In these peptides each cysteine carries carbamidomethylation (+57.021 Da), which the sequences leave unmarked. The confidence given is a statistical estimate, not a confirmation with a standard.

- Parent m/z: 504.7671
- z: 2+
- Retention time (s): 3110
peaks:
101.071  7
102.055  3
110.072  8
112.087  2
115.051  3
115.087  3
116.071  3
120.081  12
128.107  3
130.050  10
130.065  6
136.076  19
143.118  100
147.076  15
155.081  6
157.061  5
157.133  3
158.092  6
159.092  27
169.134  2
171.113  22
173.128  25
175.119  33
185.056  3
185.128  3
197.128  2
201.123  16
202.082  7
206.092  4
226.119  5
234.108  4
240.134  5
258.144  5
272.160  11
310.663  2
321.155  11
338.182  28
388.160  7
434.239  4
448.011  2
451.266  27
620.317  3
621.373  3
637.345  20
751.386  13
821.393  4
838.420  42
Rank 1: GLSNWLYR
Match probability: 99%
Error: +0.8 ppm
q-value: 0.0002
Organism: Synechococcus elongatus
Observed mass: 1007.520 Da
Residues the ladder does not order: G1-L2
Peaks accounted for:
143.118,a(2)+
838.420,y(6)+
175.119,y(1)+
338.182,y(2)+
159.092,W immonium
451.266,y(3)+
173.128,internal LS-CO
171.113,b(2)+
637.345,y(4)+
136.076,Y immonium
201.123,internal LS
751.386,y(5)+
321.155,y(2)-NH3+
202.082,internal SN
388.160,internal SNW
158.092,y(1)-NH3+
240.134,b(3)-H2O+
258.144,b(3)+
434.239,y(3)-NH3+
821.393,y(6)-NH3+
620.317,y(4)-NH3+
112.087,R-NH3 immonium
310.663,y(4)-NH3++

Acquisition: Origin (species): Synechococcus elongatus PCC 7942 = FACHB-805. Experimental condition: strain: PCC 7942; material: isolated thylakoid membranes; genotype: wild type; medium: BG11; treatment: growth light (40 µmol photons m-2 s-1); time: 14 days. The digest was prepared with trypsin. Spectra were acquired on Q Exactive.